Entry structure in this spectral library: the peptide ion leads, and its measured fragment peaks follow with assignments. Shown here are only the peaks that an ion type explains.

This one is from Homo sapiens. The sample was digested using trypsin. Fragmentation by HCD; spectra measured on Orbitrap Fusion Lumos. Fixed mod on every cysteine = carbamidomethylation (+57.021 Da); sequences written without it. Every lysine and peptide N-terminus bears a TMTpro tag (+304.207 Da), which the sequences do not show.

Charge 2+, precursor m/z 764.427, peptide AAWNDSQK
305.214	50	intact tag
348.256	24	a1
376.251	81	b1
447.289	67	b2
451.320	76	y1
579.378	19	y2
605.373	13	a3
633.368	31	b3
666.411	100	y3
747.411	22	b4
755.424	23	precursor-H2O^2
755.911	35	precursor-NH3^2
781.438	34	y4
862.438	87	b5
895.480	53	y5
949.469	24	b6
1059.516	11	b7-H2O
1077.530	34	b7
1081.558	44	y6
1152.596	55	y7
Estimated confidence: 0.99

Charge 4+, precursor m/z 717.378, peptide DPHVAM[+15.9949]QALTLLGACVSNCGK
110.071	4	H immonium
171.112	3	internal VA
202.082	5	internal SN
232.111	11	internal CV-CO
235.118	3	internal PH
260.106	5	internal CV
275.081	3	internal NC
289.096	5	internal GAC
305.214	9	intact tag
327.680	8	b3^2
334.690	17	y3^2
347.138	5	internal AM[+15.9949]Q
362.113	4	internal SNC
391.711	3	y4^2
412.733	4	b5^2
420.241	95	b1
451.320	31	y1
476.248	3	y6-NH3^2
486.250	6	b6^2
508.341	86	y2
550.280	17	b7^2
585.798	46	b8^2
642.340	39	b9^2
654.353	6	b3
668.372	47	y3
680.319	3	internal PHVAM[+15.9949]Q
683.859	100	b10-H2O^2
692.864	57	b10^2
735.408	8	b4-H2O
740.401	57	b11-H2O^2
749.406	27	b11^2
753.422	9	b4
765.388	8	y4-NH3
782.414	28	y4
805.948	16	b12^2
824.458	6	b5
834.459	19	b13^2
834.961	27	b13^2 isotope
851.435	4	y5-H2O
852.421	24	y5-NH3
869.447	59	y5
869.977	7	b14^2
951.488	7	y6-NH3
968.516	10	y6
1111.518	3	y7-NH3
1128.547	5	y7
1283.670	3	b9
Estimated confidence: 0.99